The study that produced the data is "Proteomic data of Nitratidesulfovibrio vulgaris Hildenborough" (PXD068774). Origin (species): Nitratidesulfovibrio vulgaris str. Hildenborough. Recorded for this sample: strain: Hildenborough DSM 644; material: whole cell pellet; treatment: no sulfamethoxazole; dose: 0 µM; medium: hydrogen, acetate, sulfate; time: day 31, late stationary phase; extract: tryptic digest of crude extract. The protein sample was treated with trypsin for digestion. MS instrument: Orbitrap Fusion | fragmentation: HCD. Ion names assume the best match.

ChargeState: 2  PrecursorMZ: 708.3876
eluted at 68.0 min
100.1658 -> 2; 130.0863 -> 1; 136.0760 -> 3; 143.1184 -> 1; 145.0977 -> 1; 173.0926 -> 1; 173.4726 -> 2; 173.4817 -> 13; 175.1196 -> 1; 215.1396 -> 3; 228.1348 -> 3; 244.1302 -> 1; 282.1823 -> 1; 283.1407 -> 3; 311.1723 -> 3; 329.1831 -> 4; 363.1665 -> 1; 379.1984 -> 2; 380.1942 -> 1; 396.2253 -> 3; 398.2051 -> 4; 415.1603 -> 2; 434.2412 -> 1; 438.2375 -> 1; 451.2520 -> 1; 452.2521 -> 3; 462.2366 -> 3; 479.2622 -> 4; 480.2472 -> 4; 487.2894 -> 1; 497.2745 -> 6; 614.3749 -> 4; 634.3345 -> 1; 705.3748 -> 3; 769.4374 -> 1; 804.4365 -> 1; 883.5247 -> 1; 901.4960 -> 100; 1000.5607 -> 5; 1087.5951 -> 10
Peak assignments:
y1 175.1196
y5 634.3345
y6 705.3748
y7 804.4365
y8 901.4960
y8^2 451.2520
y9 1000.5607
y10 1087.5951
b3 228.1348
b4 329.1831
b4-18 311.1723
b5-18 398.2051
b6-18 497.2745
int. LT 215.1396
Candidate peptides:
  GGLTSVPVAMQLSR | very strong
Chemical formula: C60H106N18O19S; Theoretical neutral mass: 1414.7602 Da; Precursor mass error: +0.3 ppm; Protein: Copper-translocating P-type ATPase (DVU_2324, Q729M6); Protein positions: 822-835; Organism: Nitratidesulfovibrio vulgaris; Measured neutral mass: 1414.761 Da; Order not shown by the fragments: G1-L3, M10-S13